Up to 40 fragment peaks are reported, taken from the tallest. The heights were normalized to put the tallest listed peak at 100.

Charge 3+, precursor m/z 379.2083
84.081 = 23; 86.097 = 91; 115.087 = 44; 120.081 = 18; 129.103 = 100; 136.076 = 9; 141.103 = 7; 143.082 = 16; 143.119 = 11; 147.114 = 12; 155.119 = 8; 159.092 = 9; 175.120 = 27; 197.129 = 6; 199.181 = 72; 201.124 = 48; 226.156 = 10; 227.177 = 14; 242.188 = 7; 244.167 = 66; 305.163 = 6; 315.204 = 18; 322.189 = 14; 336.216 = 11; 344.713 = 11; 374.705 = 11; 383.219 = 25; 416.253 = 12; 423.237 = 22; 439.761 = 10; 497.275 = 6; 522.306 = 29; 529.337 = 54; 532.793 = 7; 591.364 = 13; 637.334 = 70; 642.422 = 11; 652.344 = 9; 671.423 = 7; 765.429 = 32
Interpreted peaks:
175.120 y1
322.189 y2
423.237 y3
522.306 y4
637.334 y5
765.429 y6
383.219 y6^2
439.761 y7^2
497.275 y8^2
532.793 y9^2
143.082 b2
305.163 y2-NH3
374.705 y6-NH3^2
115.087 a2
201.124 VT internal
242.188 IK internal
84.081 K-NH3 immonium
86.097 L/I immonium
120.081 F immonium
Plausible peptides:
#1 AADIKDVTFR (99%)
Chemical formula: C50H82N14O16
Explained intensity: 52%
Backbone bonds with an ion: 9 of 9
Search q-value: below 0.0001
Residues the ladder does not order: none

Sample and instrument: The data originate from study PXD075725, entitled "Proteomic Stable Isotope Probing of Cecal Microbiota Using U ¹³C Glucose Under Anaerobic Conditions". Recorded for this sample: organism: mouse cecal microbiota; treatment: 100% U-13C glucose labelling; medium: deoxygenated M9 medium with 0.3 g/L sodium thioglycolate; setting: anaerobic incubation. The protease here was trypsin. Which instrument and fragmentation? Orbitrap Fusion Lumos and HCD.